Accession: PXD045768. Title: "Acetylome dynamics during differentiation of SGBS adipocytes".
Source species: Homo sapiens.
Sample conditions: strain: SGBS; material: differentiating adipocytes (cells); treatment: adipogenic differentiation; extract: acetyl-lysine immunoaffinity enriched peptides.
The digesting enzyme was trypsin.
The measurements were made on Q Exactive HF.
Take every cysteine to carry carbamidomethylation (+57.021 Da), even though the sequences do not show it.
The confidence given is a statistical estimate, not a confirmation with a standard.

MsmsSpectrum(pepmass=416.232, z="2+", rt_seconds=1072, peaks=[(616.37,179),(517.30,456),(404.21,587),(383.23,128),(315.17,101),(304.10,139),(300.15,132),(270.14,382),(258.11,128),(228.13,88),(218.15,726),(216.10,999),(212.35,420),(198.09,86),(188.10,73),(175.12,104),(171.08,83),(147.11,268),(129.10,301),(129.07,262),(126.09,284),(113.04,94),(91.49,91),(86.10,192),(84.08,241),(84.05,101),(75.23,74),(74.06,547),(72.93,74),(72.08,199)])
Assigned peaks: imm V = 72.08, a1 = 74.06, imm E-H2O = 84.05, imm K-NH3 = 84.08, imm L/I = 86.10, y1-H2O = 129.10, y1 = 147.11, a2 = 188.10, b2-H2O = 198.09, b2 = 216.10, y2 = 218.15, int. GEA = 258.11, int. LGE = 300.15, b3 = 315.17, y4 = 404.21, y5 = 517.30, y6 = 616.37
Leading candidate: TNVLGEAK (near certain, 99%)
PTMs: none
Molecular formula: C35H62N10O13
Explained intensity: 71%
Backbone bonds with an ion: 5 of 7
Protein: Immunoglobulin G-binding protein A (spa, P38507)
Protein's organism: Staphylococcus aureus
Observed mass: 830.449 Da
Order not fixed by the main ion series: T1-N2, G5-E6